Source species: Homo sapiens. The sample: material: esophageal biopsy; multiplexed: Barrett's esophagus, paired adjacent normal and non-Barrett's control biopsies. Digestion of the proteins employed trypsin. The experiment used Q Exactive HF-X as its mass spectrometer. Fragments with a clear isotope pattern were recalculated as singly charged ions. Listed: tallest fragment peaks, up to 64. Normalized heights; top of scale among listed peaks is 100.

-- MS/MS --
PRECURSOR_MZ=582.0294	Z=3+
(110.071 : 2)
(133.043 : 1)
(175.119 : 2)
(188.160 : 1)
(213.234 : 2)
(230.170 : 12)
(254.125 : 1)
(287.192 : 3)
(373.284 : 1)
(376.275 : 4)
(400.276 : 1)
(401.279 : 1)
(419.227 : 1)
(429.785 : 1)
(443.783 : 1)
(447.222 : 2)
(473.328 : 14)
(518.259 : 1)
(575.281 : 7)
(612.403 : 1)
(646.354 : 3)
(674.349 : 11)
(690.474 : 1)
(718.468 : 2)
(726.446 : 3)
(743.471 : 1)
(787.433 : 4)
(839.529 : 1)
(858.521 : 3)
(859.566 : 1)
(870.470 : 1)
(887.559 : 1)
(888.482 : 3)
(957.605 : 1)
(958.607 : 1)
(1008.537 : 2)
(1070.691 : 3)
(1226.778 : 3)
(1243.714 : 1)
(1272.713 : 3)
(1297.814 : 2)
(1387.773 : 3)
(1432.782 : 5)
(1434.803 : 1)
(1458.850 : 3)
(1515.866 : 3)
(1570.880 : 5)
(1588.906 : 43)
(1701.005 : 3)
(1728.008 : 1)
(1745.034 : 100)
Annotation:
- y1, 376.275
- y7, 858.521
- b2, 718.468
- b4++, 443.783
- y6-H2O, 743.471
- a2, 690.474
- tag ion, 230.170
Best candidate: (+229.16)-MK(+229.16)PAPGTGGLK(+229.16)
How sure: highly likely, 90%
Modified residues: a TMT 6/10/11-plex tag on the N-terminus, a TMT 6/10/11-plex tag on K2 and a TMT 6/10/11-plex tag on K11
Formula: C70[13C]12H141N16[15N]3O19S
Intensity explained: 9%
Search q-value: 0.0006
Species: Homo sapiens
Observed mass: 1743.066 Da